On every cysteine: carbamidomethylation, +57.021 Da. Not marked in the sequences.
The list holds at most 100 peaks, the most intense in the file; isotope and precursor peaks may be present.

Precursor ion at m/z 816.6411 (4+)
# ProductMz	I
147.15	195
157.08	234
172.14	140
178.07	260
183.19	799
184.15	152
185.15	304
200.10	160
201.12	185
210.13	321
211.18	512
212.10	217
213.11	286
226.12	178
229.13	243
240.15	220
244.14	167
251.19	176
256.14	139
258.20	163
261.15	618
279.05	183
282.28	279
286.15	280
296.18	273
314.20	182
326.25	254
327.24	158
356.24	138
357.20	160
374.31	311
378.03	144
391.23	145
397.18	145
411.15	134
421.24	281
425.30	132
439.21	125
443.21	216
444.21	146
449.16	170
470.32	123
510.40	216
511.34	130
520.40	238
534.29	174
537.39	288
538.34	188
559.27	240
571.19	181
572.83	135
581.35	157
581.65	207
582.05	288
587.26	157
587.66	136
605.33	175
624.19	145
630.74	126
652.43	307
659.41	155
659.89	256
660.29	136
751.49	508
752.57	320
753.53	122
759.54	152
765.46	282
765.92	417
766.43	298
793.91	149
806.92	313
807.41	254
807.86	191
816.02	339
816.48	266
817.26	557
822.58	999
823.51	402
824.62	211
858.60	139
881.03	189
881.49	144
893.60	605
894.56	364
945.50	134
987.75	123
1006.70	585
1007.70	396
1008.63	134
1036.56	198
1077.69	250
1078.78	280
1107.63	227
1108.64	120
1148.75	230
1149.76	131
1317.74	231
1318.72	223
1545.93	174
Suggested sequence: LDPIAGYKEPACDDPDTEQAALAAVDYINK [firm, 99%]
Elemental formula: C142H219N35O51S
Matched intensity: 35%
Bonds covered: 16 of 29
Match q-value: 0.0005
Measured neutral mass: 3262.535 Da
Termini: one end was not made by the enzyme
Order taken from the database: L1-D2, I4-A5, G6-K8, P10-Q19
Identified fragments:
y1 147.15
a2 201.12
b2-H2O 211.18
b2 229.13
y2 261.15
b3 326.25
y3 374.31
b5 510.40
y4-NH3 520.40
y4 537.39
y5 652.43
y6 751.49
y6 13C 752.57
y7 822.58
y7 13C 823.51
b8 858.60
y8 893.60
y8 13C 894.56
b9 987.75
y9 1006.70
y9 13C 1007.70
y10 1077.69
y11 1148.75
y11 13C 1149.76

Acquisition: Peptides were produced with trypsin as the protease. Fragmentation mode: HCD. Low-resolution MS/MS; allow 0.5 m/z on fragment masses.